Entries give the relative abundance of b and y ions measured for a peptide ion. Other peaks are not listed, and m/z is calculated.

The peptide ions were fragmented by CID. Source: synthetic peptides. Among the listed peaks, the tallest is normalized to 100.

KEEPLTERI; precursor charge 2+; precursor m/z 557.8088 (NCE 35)
258.145	4	b2
288.203	6	y2
364.719	4	y6^2+
387.187	14	b3
417.246	4	y3
484.240	2	b4
492.261	17	b8^2+
493.761	5	y8^2+
518.293	10	y4
597.324	3	b5
631.377	4	y5
698.372	2	b6
728.430	100	y6
827.415	4	b7
857.473	50	y7
986.515	58	y8

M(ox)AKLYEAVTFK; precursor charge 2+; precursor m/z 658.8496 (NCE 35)
219.080	7	b2
283.171	5	y5^2+
294.181	17	y2
347.175	8	b3
395.229	30	y3
412.205	3	b7^2+
460.259	19	b4
461.739	5	b8^2+
485.766	5	y8^2+
494.297	9	y4
512.263	6	b9^2+
549.813	52	y9^2+
565.334	29	y5
585.332	7	y10^2+
623.322	10	b5
694.377	27	y6
752.365	15	b6
823.402	11	b7
857.440	100	y7
922.470	22	b8
970.524	93	y8
1023.518	17	b9
1098.619	18	y9
1169.656	4	y10
1170.586	10	b10

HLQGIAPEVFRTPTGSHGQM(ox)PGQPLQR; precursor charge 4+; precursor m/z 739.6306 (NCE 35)
251.150	17	b2
379.209	2	b3
398.227	2	y7^2+
471.745	2	y8^2+
513.314	13	y4
549.314	4	b5
564.285	3	y10^2+
610.320	3	b17^3+
620.352	5	b6
621.980	1	y17^3+
624.846	2	b11^2+
629.327	7	b18^3+
632.814	2	y11^2+
641.373	3	y5
672.013	27	b19^3+
676.330	2	y12^2+
698.394	5	y6
704.841	16	y13^2+
717.404	2	b7
723.896	100	b13^2+
772.383	3	b22^3+
774.420	2	b14^2+
779.390	11	y21^3+
795.447	44	y7
802.931	15	b15^2+
803.891	14	y15^2+
815.069	10	b23^3+
840.764	1	y23^3+
846.447	11	b8
847.420	5	b24^3+
854.415	4	y16^2+
859.771	32	y24^3+
885.115	4	b25^3+
902.457	63	y25^3+
914.976	16	b17^2+
927.801	2	b26^3+
932.466	1	y17^2+
940.152	19	y26^3+
942.483	8	y8
943.487	8	b18^2+
945.515	2	b9
1006.000	3	y18^2+
1007.516	5	b19^2+
1055.534	1	y19^2+
1070.541	1	y9
1081.034	1	b20^2+
1127.563	5	y10
1168.582	16	y21^2+
1204.100	8	y22^2+
1289.153	2	y24^2+

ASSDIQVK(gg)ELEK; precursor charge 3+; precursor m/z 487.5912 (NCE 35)
147.113	1	y1
159.076	6	b2
276.155	2	y2
361.135	2	b4
380.714	8	y5^2+
389.239	3	y3
430.248	9	y6^2+
472.246	2	b8^2+
474.219	2	b5
494.277	2	y7^2+
518.282	6	y4
550.819	11	y8^2+
593.309	1	b10^2+
602.278	3	b6
608.333	11	y9^2+
651.849	100	y10^2+
657.830	3	b11^2+
695.365	41	y11^2+
701.346	6	b7
760.420	5	y5
859.488	2	y6
987.547	1	y7

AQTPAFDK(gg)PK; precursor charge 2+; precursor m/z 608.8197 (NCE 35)
200.103	11	b2
244.166	3	y2
301.151	22	b3
458.748	22	y7^2+
469.241	1	b5
486.303	13	y3
487.241	3	b8^2+
509.272	50	y8^2+
573.301	1	y9^2+
601.330	6	y4
731.336	6	b7
748.399	8	y5
819.436	5	y6
916.489	100	y7
973.474	4	b8
1017.536	27	y8

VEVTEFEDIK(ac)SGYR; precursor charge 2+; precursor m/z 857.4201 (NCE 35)
328.187	9	b3
338.182	11	y2
395.204	27	y3
429.234	6	b4
440.730	8	y7^2+
482.236	100	y4
558.277	21	b5
578.785	6	y9^2+
616.806	3	b10^2+
643.307	6	y10^2+
652.341	84	y5
660.322	7	b11^2+
688.833	4	b12^2+
693.830	14	y11^2+
705.345	18	b6
743.365	30	y12^2+
765.425	22	y6
770.364	4	b13^2+
807.886	8	y13^2+
834.388	43	b7
880.452	61	y7
949.415	19	b8
1009.495	67	y8
1062.499	40	b9
1156.563	92	y9
1232.604	52	b10
1285.606	25	y10
1319.637	14	b11
1376.658	6	b12
1386.654	36	y11
1485.722	7	y12
1539.721	17	b13

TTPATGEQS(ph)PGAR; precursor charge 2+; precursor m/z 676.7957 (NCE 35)
400.230	6	y4
472.240	1	b5
527.222	14	y10^2+
567.229	12	y5
575.748	100	y11^2+
626.272	2	y12^2+
658.304	9	b7
881.351	4	y8
953.361	2	b9
982.399	3	y9
1150.489	3	y11

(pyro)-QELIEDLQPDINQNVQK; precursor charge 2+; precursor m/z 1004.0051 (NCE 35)
354.166	2	b3
467.250	11	b4
488.283	2	y4
596.293	8	b5
616.341	1	y5
711.320	30	b6
730.384	13	y6
770.884	3	y13^2+
824.404	31	b7
827.426	1	y14^2+
843.468	1	y7
952.462	6	b8
958.495	1	y8
1055.548	100	y9
1183.607	13	y10
1277.626	4	b11
1296.691	2	y11
1411.718	3	y12
1519.728	1	b13
1732.839	2	b15

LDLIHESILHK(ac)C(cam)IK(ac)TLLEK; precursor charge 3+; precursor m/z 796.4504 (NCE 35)
276.155	2	y2
342.202	8	b3
389.239	3	y3
443.784	5	y7^2+
455.286	3	b4
502.324	4	y4
523.799	1	y8^2+
586.327	4	b10^2+
592.345	7	b5
603.371	6	y5
608.852	8	y9^2+
671.380	5	b11^2+
677.382	17	y10^2+
721.388	16	b6
733.924	5	y11^2+
751.395	8	b12^2+
773.477	11	y6
807.937	1	b13^2+
808.420	4	b7
833.982	22	y13^2+
886.561	8	y7
892.990	10	b14^2+
898.503	33	y14^2+
921.504	6	b8
943.514	9	b15^2+
967.032	100	y15^2+
1000.056	4	b16^2+
1023.574	20	y16^2+
1034.588	9	b9
1046.591	15	y8
1056.598	8	b17^2+
1080.116	9	y17^2+
1121.119	4	b18^2+
1137.630	3	y18^2+
1171.647	4	b10
1216.697	10	y9
1353.756	2	y10
1466.840	1	y11

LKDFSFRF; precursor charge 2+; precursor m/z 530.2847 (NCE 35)
166.086	2	y1
242.186	17	b2
322.187	4	y2
357.213	9	b3
447.745	21	b7^2+
469.256	6	y3
473.743	33	y7^2+
504.282	6	b4
556.288	14	y4
591.314	2	b5
703.356	25	y5
818.383	100	y6
894.483	3	b7

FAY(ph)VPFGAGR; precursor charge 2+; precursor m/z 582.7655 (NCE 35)
219.113	6	b2
232.140	3	y2
303.178	1	y3
360.199	9	y4
462.142	33	b3
507.267	3	y5
509.231	7	y9^2+
561.211	59	b4
604.320	100	y6
658.264	2	b5
703.389	15	y7
805.332	5	b6
862.354	1	b7
933.391	5	b8
946.418	33	y8
1017.455	2	y9